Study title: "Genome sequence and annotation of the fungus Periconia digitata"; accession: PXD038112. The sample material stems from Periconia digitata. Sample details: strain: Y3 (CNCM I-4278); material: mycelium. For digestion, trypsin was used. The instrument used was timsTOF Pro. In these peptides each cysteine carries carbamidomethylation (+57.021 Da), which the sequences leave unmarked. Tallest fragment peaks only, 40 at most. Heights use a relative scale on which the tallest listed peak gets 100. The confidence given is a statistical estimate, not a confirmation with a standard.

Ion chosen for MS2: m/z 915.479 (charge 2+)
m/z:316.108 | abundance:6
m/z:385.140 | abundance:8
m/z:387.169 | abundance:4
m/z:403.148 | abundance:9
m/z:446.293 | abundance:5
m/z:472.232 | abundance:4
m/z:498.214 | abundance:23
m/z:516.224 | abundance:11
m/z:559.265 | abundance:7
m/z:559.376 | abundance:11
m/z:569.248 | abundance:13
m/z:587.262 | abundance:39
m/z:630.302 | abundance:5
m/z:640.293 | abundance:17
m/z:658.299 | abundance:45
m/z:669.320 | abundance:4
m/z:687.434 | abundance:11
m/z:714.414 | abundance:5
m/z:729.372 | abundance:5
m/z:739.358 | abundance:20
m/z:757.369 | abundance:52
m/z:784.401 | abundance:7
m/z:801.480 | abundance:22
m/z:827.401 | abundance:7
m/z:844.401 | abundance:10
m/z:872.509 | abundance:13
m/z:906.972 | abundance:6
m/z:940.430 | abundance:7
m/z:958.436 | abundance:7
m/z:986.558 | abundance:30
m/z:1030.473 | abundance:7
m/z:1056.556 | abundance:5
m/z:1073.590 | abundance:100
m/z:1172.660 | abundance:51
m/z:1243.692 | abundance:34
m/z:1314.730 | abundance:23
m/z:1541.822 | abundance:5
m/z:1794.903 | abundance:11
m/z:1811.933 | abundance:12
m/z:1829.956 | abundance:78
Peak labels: 446.293 = y4+; 559.376 = y5+; 687.434 = y7+; 801.480 = y8+; 872.509 = y9+; 986.558 = y10+; 1073.590 = y11+; 1172.660 = y12+; 1243.692 = y13+; 1314.730 = y14+; 714.414 = y15++; 316.108 = b3+; 403.148 = b4+; 516.224 = b5+; 587.262 = b6+; 658.299 = b7+; 757.369 = b8+; 844.401 = b9+; 958.436 = b10+; 1056.556 = y11-NH3+; 385.140 = b4-H2O+; 498.214 = b5-H2O+; 569.248 = b6-H2O+; 640.293 = b7-H2O+; 739.358 = b8-H2O+; 940.430 = b10-H2O+; 559.265 = a6+; 630.302 = a7+; 729.372 = a8+; 906.972 = p-NH3++; 1829.956 = p+
Interpretation: DEASLAAVSNANGALTVVK (0.99)
Modified residues: none
Calculated mass: 1828.9531 Da
Matched intensity: 92%
Cleavages seen: 12 of 18
Species: Periconia digitata